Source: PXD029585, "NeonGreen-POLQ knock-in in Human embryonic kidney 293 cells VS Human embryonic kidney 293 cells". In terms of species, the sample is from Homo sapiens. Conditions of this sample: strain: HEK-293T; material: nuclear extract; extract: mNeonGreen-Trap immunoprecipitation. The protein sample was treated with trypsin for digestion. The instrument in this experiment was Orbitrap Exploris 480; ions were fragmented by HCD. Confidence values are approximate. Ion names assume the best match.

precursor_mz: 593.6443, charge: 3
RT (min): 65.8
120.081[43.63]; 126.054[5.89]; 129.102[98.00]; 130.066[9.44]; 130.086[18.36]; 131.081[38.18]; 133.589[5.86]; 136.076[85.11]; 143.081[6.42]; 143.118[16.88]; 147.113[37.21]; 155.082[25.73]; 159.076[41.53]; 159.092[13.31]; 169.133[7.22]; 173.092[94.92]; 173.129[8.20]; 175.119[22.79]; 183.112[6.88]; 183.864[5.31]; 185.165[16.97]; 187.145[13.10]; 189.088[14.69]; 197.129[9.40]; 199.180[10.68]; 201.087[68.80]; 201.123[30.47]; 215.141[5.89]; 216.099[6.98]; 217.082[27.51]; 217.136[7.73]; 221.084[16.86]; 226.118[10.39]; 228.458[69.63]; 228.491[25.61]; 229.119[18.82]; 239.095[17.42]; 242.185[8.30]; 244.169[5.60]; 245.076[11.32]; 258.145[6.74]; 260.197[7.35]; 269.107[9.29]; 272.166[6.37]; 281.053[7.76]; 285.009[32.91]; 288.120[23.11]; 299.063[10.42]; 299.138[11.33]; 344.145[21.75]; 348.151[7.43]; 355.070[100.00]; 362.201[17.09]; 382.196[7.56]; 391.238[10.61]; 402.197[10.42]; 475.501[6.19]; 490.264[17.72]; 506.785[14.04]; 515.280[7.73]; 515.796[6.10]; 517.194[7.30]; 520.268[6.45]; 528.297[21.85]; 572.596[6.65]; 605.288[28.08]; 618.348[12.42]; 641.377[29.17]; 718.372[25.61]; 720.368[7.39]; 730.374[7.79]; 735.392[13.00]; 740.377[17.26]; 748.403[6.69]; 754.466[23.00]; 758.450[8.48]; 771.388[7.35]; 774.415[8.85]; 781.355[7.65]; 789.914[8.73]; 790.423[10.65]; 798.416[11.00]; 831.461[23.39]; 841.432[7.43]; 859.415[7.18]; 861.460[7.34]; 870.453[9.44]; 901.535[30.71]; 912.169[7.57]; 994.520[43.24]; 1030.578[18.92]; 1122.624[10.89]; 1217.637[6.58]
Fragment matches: 129.102 (y1-H2O), 130.086 (y1-NH3), 136.076 (imm(Y)), 147.113 (y1), 173.092 (a2), 201.087 (b2), 258.145 (y2-NH3), 344.145 (internal-VED), 362.201 (y3), 490.264 (y4), 605.288 (y5), 618.348 (y10²⁺), 718.372 (y6), 740.377 (y12²⁺), 789.914 (y13²⁺), 790.423 (y13²⁺ M+1), 831.461 (y7), 994.520 (y8), 1122.624 (y9)
Likeliest peptide: AEVEDLKYLLDQSQK
Confidence in the match: firm, 99%
Next best: none in contention
Modified residues: none; Calculated monoisotopic mass: 1777.9098 Da; Bonds covered: 11 of 14; Source protein: Centrosomal protein of 290 kDa (CEP290, O15078); Order not fixed by the main ion series: A1-E2, E4-D5, S13-Q14